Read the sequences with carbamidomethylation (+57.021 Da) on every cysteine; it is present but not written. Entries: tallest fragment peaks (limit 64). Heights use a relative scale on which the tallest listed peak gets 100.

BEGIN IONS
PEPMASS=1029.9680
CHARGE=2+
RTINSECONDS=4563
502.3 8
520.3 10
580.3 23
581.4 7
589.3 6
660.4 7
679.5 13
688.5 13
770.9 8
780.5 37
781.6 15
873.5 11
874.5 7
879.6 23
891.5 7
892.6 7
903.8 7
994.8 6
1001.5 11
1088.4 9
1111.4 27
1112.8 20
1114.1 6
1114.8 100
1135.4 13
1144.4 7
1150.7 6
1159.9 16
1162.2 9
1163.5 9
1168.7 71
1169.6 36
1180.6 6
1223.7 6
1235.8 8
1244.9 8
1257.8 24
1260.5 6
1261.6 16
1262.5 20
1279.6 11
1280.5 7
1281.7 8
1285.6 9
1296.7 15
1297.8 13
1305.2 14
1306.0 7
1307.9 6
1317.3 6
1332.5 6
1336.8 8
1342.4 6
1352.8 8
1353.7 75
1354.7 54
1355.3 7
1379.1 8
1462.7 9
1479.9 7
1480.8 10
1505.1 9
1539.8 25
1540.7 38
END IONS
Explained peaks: nothing assigned
Ranking: unidentified
Measured neutral mass: 2057.921 Da

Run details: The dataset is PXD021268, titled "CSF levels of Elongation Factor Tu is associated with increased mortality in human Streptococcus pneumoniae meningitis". The sample derives from Homo sapiens. Sample details: material: cerebrospinal fluid; clinical group: pneumococcal meningitis; time: hospital admission, before antibiotics. The proteins were cleaved with trypsin. Data were collected with CID fragmentation on LTQ Orbitrap. Low-resolution MS/MS; allow 0.5 m/z on fragment masses.